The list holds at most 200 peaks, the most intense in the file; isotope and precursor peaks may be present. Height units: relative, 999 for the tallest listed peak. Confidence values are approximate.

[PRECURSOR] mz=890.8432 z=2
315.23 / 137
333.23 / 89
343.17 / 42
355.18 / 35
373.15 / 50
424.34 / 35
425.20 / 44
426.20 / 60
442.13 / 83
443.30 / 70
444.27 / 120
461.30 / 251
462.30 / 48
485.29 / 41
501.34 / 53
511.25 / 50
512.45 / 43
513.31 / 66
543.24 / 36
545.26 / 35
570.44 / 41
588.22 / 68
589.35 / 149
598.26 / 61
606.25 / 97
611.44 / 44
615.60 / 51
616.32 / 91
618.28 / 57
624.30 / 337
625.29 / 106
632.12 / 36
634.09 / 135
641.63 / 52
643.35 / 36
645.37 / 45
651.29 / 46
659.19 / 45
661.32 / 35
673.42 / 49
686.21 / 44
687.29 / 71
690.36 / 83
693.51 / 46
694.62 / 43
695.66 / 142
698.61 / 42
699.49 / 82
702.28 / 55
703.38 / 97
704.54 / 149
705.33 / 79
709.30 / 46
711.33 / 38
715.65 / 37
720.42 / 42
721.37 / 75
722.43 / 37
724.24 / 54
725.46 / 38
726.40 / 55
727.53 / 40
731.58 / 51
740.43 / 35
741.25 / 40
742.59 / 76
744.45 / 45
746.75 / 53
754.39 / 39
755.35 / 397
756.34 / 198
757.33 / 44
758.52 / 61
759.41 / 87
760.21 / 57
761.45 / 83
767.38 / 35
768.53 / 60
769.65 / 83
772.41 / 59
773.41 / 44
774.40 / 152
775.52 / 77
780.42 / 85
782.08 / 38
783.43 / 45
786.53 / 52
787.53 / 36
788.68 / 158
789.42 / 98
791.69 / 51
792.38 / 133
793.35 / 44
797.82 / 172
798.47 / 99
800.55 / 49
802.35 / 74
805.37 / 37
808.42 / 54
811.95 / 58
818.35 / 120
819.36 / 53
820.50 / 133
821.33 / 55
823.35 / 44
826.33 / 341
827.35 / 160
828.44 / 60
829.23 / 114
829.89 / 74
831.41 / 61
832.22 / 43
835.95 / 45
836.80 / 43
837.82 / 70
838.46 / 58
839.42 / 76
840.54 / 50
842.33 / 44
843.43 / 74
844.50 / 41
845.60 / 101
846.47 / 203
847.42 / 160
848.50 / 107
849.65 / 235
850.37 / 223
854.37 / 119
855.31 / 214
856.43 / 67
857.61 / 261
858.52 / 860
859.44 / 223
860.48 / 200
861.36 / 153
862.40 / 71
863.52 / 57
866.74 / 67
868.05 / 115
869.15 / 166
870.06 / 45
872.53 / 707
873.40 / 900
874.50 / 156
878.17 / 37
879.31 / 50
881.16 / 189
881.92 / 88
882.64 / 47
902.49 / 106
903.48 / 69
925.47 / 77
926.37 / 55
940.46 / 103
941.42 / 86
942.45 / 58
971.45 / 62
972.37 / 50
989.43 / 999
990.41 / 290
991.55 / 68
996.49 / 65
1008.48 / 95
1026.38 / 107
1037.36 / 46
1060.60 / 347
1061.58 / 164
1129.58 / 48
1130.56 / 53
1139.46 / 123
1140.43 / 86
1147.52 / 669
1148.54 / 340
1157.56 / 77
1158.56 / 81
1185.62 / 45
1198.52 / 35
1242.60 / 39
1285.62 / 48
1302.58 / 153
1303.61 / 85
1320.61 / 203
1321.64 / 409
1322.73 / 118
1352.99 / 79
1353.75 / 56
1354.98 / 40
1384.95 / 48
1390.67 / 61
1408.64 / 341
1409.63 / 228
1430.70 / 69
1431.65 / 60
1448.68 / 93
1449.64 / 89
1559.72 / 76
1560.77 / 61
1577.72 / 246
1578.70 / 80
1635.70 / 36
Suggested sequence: ADGESC[Propionamide]SASM[Oxidation]MYQEGK (confidence 75%)
Measured neutral mass: 1779.672 Da
Matched peaks:
ion	m/z
y8	989.43
y10	1147.52
y11	1321.64
y6	755.35
y9	1060.60
y12	1408.64
y10 M+1	1148.54
y5	624.30
y8 M+1	990.41
y4	461.30
b14	1577.72
y12 M+1	1409.63
b12	1320.61
y6 M+1	756.34
y9 M+1	1061.58
b12-H2O	1302.58
b8-H2O	774.40
y3-H2O	315.23
b8	792.38
b11-H2O	1139.46
y4-NH3	444.27
y11 M+1	1322.73
b10	1026.38
y5 M+1	625.29
y7	902.49
b7-H2O	703.38
a6	606.25
b10-H2O	1008.48
b13	1448.68
b6-H2O	616.32
y3	333.23
b13 M+1	1449.64
b11-H2O M+1	1140.43
b5-H2O	442.13
y13^2+	769.65
b14 M+1	1578.70
b8-H2O M+1	775.52
b11	1157.56
b7	721.37
y7 M+1	903.48
y8-H2O	971.45
y10-NH3	1130.56
b4	373.15
b9	879.31
y4 M+1	462.30
y10-H2O	1129.58
b8 M+1	793.35
b7 M+1	722.43
b4-H2O	355.18

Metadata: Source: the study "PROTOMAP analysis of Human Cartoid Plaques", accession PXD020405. Source organism: Homo sapiens. Sample conditions: material: carotid atherosclerotic plaque tissue; clinical group: carotid atherosclerosis; method: SDS-PAGE in-gel tryptic digest, label-free LC-MS/MS; fraction: gel band 9. The protease used was trypsin. Fragmentation mode: CID. MS2 resolution: low (0.5 m/z tolerance).